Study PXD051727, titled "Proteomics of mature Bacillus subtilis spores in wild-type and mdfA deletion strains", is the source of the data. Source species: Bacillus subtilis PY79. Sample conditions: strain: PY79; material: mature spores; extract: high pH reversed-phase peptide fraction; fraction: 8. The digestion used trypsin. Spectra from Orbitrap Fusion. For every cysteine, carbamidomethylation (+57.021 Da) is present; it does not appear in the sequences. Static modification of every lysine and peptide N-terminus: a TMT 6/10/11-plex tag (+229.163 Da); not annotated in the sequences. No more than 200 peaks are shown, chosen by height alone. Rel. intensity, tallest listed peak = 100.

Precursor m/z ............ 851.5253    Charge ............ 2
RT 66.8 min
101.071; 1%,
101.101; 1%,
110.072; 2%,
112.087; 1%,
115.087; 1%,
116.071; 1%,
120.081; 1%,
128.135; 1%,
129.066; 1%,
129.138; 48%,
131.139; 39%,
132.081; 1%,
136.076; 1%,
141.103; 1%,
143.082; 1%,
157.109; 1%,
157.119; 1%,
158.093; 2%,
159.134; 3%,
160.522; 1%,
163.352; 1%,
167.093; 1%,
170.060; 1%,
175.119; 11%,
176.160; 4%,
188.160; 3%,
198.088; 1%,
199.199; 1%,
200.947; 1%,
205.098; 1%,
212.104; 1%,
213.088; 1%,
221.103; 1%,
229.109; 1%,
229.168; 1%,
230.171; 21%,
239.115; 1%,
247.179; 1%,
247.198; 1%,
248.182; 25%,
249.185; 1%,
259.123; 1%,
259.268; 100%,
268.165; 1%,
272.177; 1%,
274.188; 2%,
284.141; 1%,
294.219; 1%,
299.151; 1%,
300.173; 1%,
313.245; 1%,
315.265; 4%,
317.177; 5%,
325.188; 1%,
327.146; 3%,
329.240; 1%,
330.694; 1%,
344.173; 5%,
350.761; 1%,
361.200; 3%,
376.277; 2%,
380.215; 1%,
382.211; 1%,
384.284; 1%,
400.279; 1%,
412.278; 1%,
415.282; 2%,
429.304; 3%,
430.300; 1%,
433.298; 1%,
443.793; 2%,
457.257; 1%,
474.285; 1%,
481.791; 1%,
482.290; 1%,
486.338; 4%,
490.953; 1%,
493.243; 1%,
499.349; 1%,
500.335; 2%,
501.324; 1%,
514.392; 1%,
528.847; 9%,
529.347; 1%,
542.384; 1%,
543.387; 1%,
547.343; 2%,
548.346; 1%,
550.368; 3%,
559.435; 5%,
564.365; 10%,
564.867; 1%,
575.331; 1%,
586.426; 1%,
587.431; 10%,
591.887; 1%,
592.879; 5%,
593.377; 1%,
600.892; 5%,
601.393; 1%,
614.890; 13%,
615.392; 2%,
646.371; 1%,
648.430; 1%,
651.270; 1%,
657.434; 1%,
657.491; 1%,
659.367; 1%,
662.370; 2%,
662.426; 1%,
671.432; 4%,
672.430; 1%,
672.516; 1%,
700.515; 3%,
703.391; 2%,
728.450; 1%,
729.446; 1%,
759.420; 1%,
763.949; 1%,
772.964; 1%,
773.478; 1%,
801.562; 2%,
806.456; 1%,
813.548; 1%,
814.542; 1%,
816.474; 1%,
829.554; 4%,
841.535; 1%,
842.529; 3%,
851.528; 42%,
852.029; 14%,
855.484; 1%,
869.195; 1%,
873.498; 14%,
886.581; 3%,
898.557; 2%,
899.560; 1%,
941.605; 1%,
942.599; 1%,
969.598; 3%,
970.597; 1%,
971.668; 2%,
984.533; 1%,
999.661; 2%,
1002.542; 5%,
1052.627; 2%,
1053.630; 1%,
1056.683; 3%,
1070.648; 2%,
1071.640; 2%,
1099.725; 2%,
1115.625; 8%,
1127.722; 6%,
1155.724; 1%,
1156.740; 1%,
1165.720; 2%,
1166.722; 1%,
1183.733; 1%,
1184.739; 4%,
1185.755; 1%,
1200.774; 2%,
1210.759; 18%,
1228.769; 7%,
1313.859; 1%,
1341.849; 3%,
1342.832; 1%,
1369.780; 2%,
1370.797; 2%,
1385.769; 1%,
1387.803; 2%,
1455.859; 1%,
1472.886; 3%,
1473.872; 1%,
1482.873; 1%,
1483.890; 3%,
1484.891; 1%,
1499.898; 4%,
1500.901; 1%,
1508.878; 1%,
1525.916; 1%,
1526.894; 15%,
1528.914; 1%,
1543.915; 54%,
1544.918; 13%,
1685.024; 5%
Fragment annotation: immonium R-NH3 112.087, tag reporter 128.135, tag reporter 129.138, tag reporter 131.139, y1-H2O 157.109, y1-NH3 158.093, y1 175.119, whole tag 230.171, y2-NH3 344.173, y2 361.200, y3-NH3 457.257, y3 474.285, b5^2 500.335, b6^2 528.847, b6^2 iso1 529.347, a1 559.435, b7^2 564.365, b7^2 iso1 564.867, y4 575.331, b1 587.431, b8^2 614.890, b8^2 iso1 615.392, y5 646.371, b9-H2O^2 662.426, b9^2 671.432, a2 672.516, b2 700.515, y6 703.391, a3 801.562, y7 816.474, b3 829.554, p-H2O^2 842.529, p^2 851.528, p^2 iso1 852.029, y8-H2O 855.484, y8 873.498, b4 886.581, a5 971.668, y9-H2O 984.533, b5 999.661, y9 1002.542, b6 1056.683, a7 1099.725, y10 1115.625, b7 1127.722, a8 1200.774, b8-H2O 1210.759, b8 1228.769, a9 1313.859, b9 1341.849
Proposed sequence: KLEGLGATIWR (prob. 0.99)
Monoisotopic mass: 1701.0343 Da; Intensity explained: 48%; Bonds covered: 10 of 10; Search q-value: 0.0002; Protein: UDP-N-acetylglucosamine 1-carboxyvinyltransferase 2 (murAB, P19670); Taxon: Bacillus subtilis; Precursor neutral mass: 1701.036 Da; Order not fixed by the main ion series: none